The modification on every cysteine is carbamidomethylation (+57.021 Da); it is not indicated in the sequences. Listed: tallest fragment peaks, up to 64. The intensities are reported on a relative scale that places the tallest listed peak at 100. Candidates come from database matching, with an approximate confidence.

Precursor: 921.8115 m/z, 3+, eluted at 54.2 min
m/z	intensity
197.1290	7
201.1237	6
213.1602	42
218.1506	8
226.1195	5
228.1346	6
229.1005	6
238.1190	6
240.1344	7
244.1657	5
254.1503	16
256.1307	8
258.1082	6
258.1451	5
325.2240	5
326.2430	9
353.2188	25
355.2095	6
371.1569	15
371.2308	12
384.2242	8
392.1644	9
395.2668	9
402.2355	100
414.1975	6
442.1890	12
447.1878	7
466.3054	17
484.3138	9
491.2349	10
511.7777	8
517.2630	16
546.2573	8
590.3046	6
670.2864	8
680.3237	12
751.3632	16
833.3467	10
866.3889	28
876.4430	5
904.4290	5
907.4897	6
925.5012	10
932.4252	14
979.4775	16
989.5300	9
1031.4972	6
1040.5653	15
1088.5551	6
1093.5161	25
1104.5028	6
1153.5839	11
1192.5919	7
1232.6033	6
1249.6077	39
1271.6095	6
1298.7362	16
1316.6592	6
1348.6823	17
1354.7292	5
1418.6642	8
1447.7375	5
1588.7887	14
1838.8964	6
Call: VIISAPSADAPMYVVGVNLDAYDPSAK
Estimated probability: 99%
Monoisotopic mass: 2762.3837 Da
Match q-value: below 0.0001
Fragment assignments: y2-NH3 (201.12), b2 (213.16), y2 (218.15), internal-NL (228.13), internal-PM (229.10), internal-SAP-H2O (238.12), internal-SAP (256.13), internal-ADA (258.11), b3 (326.24), internal-PSAD (371.16), y4-H2O (384.22), internal-PMY (392.16), b4-H2O (395.27), y4 (402.24), internal-NLDA (414.20), internal-AYDP (447.19), b5-H2O (466.31), b5 (484.31), internal-PMYV (491.23), y5 (517.26), internal-PMYVV (590.30), y6 (680.32), y7 (751.36), y8 (866.39), b10-H2O (907.49), b10 (925.50), y9 (979.48), y10 (1093.52), b12 (1153.58), y11 (1192.59), y12 (1249.61), b13 (1316.66), y13 (1348.68), y14 (1447.74), y17 (1838.90)

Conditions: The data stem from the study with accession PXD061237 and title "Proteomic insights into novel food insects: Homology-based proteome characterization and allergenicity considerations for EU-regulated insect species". Recorded for this sample: material: dried whole insect powder. Peptides were generated by digestion with trypsin. The spectra were recorded on Q Exactive HF.